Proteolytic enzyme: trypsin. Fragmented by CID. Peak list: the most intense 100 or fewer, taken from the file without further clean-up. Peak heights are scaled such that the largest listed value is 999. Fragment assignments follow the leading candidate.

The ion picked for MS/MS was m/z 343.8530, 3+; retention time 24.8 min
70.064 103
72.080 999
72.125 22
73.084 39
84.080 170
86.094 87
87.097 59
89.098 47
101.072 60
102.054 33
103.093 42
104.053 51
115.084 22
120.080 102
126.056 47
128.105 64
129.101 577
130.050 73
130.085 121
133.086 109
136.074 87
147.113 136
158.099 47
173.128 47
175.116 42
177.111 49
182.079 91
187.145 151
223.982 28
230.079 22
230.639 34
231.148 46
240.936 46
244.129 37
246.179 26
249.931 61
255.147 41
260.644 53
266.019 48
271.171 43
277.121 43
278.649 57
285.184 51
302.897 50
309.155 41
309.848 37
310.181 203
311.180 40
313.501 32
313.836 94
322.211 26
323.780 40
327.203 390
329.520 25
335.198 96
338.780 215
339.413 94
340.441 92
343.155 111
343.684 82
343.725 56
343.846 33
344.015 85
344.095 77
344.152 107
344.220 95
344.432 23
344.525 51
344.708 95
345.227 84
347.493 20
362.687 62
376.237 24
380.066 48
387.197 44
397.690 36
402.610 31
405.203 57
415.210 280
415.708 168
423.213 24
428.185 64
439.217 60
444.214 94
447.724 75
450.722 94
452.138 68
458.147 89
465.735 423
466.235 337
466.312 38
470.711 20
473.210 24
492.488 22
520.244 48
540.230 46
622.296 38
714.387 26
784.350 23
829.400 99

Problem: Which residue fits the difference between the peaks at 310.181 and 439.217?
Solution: Between the peaks lies a gap of 129.036, matching glutamate (E), for which the residue mass is 129.043.

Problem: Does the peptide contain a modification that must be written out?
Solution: No.

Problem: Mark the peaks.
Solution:
147.11  y1
310.18  y2
439.22  y3
714.39  y5
829.40  y6
415.21  y6^2
465.74  y7^2
129.10  y1-H2O
130.09  y1-NH3
173.13  a2
343.85  precursor^3
520.24  internal-DKFE
72.08  imm. V
84.08  imm. K-NH3
102.05  imm. E
120.08  imm. F
136.07  imm. Y
73.08  imm. V iso1
415.71  y6^2 iso1
466.24  y7^2 iso1

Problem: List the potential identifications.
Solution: VTDKFEYK, probability 0.90

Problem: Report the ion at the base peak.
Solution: m/z 72.080: imm. V, the immonium ion of valine.

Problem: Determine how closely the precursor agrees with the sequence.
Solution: Taking 343.8466 as the calculated m/z, the error equals +18.7 ppm.